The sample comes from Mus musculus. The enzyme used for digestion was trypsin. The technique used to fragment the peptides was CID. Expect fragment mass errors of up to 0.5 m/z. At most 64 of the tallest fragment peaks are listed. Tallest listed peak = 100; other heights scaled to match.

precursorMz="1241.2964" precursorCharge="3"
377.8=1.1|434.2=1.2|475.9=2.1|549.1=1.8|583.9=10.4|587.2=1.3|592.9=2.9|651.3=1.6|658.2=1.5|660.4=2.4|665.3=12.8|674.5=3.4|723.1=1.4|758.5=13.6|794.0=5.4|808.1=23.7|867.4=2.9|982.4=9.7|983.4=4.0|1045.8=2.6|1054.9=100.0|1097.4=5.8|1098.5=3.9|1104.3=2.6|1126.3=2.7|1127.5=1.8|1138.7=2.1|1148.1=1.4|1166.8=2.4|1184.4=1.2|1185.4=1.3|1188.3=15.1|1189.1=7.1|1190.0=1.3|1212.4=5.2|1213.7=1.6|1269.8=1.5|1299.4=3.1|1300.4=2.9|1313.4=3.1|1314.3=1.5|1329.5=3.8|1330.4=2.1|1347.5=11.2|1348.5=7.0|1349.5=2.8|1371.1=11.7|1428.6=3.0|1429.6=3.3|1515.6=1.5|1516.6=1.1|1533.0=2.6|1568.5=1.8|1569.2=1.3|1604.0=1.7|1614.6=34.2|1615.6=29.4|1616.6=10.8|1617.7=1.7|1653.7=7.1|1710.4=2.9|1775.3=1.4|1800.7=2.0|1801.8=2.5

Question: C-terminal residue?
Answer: Arginine, R.

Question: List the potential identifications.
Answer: [TMT6plex]-IHC[Carbamidomethyl]NITESYPAVPPIWSVESDDPNLAAVLER (99%)

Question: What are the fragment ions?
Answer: {"b8-H2O^2": 583.9, "y5": 587.2, "b8^2": 592.9, "y6": 658.2, "b9-H2O^2": 665.3, "b11^2": 758.5, "y15^2 or b12^2": 808.1, "y9": 982.4, "y9 iso1": 983.4, "y19^2 or b16^2": 1054.9, "b8": 1184.4, "y22^2": 1188.3, "y11": 1212.4, "y12": 1299.4, "y12 iso1": 1300.4, "b9-H2O": 1329.5, "b9": 1347.5, "b9 iso1": 1348.5, "b22^2": 1371.1, "y13": 1428.6, "y13 iso1": 1429.6, "b11": 1515.6, "b11 iso1": 1516.6, "y15": 1614.6, "y15 iso1": 1615.6, "b28^2": 1653.7, "y16": 1800.7, "y16 iso1": 1801.8}